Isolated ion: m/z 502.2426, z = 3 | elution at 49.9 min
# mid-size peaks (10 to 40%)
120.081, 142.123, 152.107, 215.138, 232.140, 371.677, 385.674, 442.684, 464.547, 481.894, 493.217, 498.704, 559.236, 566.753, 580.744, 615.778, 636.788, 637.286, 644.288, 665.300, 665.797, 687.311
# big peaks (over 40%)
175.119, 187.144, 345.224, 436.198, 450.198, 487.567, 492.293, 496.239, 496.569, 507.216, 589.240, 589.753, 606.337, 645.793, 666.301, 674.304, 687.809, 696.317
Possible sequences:
- LTIFEQENFLGR with a calcium ion in place of two protons (+37.947 Da) (unlocalised) (very likely)
From protein: Beta-crystallin A4 (CRYBA4, P11842)
Observed mass: 1503.706 Da
Annotation: 696.32 is y11 2+, 645.79 is y10 2+, 496.57 is prec-NH3 3+, 345.22 is y3, 492.29 is y4, 187.14 is a2, 687.81 is y11-NH3 2+, 175.12 is y1, 606.34 is y5, 496.24 is prec-H2O 3+, 232.14 is y2, 687.31 is y11-H2O 2+, 637.29 is y10-NH3 2+, 120.08 is immonium F, 636.79 is y10-H2O 2+, 215.14 is b2, 464.55 is y11 3+

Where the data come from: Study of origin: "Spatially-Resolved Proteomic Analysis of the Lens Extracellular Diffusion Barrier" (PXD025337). This sample is of Bos taurus origin. Experimental condition: material: lens cortex (laser capture microdissected). Protein cleavage by trypsin. MS2 spectra: HCD, acquired on Q Exactive Plus.